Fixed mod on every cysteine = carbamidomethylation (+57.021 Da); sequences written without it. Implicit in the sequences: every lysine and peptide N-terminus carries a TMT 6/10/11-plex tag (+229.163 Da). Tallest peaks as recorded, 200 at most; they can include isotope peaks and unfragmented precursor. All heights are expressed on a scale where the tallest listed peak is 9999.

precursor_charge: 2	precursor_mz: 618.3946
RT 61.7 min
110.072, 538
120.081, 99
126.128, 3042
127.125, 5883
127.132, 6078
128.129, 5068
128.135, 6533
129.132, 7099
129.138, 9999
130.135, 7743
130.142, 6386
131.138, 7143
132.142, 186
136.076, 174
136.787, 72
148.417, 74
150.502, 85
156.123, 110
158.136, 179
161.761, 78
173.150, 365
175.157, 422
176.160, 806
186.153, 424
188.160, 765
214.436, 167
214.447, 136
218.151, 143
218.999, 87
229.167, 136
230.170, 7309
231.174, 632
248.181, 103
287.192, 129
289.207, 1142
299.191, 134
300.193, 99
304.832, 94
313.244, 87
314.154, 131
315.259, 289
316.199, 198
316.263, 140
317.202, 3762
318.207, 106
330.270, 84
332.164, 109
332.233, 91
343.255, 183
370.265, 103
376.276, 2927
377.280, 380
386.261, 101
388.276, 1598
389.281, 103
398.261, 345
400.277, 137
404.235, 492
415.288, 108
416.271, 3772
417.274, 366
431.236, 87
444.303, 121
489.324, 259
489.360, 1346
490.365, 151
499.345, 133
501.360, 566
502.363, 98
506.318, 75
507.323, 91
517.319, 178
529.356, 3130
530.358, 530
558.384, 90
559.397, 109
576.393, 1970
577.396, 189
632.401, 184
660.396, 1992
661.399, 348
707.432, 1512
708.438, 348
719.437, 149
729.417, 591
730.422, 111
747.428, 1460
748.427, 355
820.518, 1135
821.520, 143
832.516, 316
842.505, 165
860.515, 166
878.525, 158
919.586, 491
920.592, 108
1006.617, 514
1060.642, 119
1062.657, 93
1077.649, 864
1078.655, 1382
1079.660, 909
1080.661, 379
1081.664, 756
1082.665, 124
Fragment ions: y1 376.276; y2 489.360; y3 576.393; y4 707.432; y5 820.518; y6 919.586; b1 317.202; b2 416.271; b3 529.356; b4 660.396; b5 747.428; b6 860.515; y3-18 558.384; b2-18 398.261; b5-18 729.417; b6-18 842.505; a1 289.207; a2 388.276; a3 501.360; a4 632.401; a5 719.437; a6 832.516; LMS-18 internal 314.154; LMS internal 332.164; VLMS internal 431.236; intact tag 230.170; tag reporter 126.128; tag reporter 127.125; tag reporter 127.132; tag reporter 128.129; tag reporter 128.135; tag reporter 129.132; tag reporter 129.138; tag reporter 130.135; tag reporter 130.142; tag reporter 131.138; tag reporter isotope 132.142; intact tag isotope 231.174; b1 isotope 318.207; y1 isotope 377.280; a2 isotope 389.281; b2 isotope 417.274; y2 isotope 490.365; a3 isotope 502.363; b3 isotope 530.358; y3 isotope 577.396; b4 isotope 661.399; y4 isotope 708.438; b5-18 isotope 730.422; b5 isotope 748.427; y5 isotope 821.520; y6 isotope 920.592
Top candidate: SVLMSLK
Probability correct: 0.99
Mass error: +1.8 ppm
Backbone bonds with an ion: 6 of 6
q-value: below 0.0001
From protein: Clathrin light chain B (Cltb, Q6IRU5)
Location: 217-223
Species: Mus musculus
Measured neutral mass: 1234.775 Da
Order taken from the database: none

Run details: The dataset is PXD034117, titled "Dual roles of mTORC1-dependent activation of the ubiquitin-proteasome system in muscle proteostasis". Sample origin: Mus musculus. The sample: material: skeletal muscle. Enzyme: trypsin. Mass spectrometer used: Q Exactive HF.